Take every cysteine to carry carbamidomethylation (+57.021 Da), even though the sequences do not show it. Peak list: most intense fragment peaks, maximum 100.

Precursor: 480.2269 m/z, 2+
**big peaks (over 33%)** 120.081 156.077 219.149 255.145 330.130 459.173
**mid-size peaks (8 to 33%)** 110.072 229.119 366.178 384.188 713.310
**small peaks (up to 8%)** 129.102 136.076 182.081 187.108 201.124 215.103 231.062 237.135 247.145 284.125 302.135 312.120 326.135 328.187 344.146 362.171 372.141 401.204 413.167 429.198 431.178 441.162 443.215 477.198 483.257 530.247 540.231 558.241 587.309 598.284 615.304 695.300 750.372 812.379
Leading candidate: FVDDVEVH
Estimated probability: 0.99
Formula: C43H62N10O15; Calculated mass: 958.4396 Da; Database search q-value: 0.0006; Measured neutral mass: 958.439 Da
Peaks accounted for:
Imm-H: 110.07
Imm-F: 120.08
y1: 156.08
internal VD-CO: 187.11
internal VE-CO: 201.12
internal VD: 215.10
a2: 219.15
internal VE: 229.12
internal DD: 231.06
y2-H2O: 237.14
b2: 247.15
y2: 255.15
internal DVE-H2O: 326.14
internal VEV: 328.19
internal VDD: 330.13
internal DVE: 344.15
b3: 362.17
y3-H2O: 366.18
y3: 384.19
internal VDDV: 429.20
internal DVEV: 443.22
internal DDVE: 459.17
b4: 477.20
y4: 483.26
y5: 598.28
y6-H2O: 695.30
y6: 713.31
y7: 812.38

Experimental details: This one is from Caenorhabditis elegans. Experimental condition: strain: syp-4::ha(ie29); gfp::cosa-1(meIs8); genotype: HA-tagged SYP-4, GFP-tagged COSA-1; material: meiotic nuclei from germline; time: young adult (48 hours after L1); medium: peptone-enriched nematode growth medium with E. coli OP50; treatment: bait: anti-HA antibody (SYP-4::HA); extract: anti-HA immunoprecipitation, in-gel digestion. Proteolytic enzyme: chymotrypsin.